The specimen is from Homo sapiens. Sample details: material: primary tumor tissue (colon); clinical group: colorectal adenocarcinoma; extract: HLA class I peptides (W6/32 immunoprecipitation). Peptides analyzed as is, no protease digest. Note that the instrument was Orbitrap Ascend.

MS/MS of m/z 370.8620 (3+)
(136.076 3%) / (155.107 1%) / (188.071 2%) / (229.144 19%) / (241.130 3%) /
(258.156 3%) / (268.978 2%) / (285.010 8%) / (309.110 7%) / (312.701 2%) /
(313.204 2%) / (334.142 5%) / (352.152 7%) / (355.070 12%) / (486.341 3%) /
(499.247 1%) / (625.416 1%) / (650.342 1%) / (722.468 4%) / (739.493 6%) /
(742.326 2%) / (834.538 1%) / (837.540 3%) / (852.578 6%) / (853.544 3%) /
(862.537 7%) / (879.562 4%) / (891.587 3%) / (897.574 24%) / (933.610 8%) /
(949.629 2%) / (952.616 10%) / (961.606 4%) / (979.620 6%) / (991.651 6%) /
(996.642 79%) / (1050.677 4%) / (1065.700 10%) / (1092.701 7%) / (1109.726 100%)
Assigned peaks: y2+ at 334.14 | y8++ at 499.25 | y5+ at 742.33
Candidates:
* IAALHRDEW (90%)
PTMs: none
Monoisotopic mass: 1109.5618 Da
Precursor mass error: +2.1 ppm
Explained intensity: 2%
From protein: Serine--tRNA ligase, cytoplasmic (SARS1, P49591)